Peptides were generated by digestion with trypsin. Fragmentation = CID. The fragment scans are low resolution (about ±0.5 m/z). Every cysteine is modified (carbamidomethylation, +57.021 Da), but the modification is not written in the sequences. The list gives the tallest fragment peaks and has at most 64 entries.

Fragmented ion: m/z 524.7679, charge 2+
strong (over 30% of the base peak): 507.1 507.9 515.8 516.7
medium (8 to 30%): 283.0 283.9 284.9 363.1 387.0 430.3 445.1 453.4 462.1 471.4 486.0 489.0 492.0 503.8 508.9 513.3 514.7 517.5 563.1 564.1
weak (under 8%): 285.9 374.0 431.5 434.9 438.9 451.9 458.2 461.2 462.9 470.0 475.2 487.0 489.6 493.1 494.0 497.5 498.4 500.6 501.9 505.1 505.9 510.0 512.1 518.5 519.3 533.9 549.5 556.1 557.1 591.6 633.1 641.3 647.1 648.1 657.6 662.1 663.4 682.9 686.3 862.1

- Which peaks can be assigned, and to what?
  363.1,y3
387.0,b4
486.0,b5
492.0,y4
515.8,precursor-H2O++
557.1,b6
563.1,y5
564.1,y5 isotope
662.1,y6

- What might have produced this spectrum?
  VSAEVAESTR (prob. 98%)

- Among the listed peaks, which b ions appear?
  b4, b5 and b6.

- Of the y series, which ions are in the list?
  y3, y4, y5 and y6.

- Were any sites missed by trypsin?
  None present.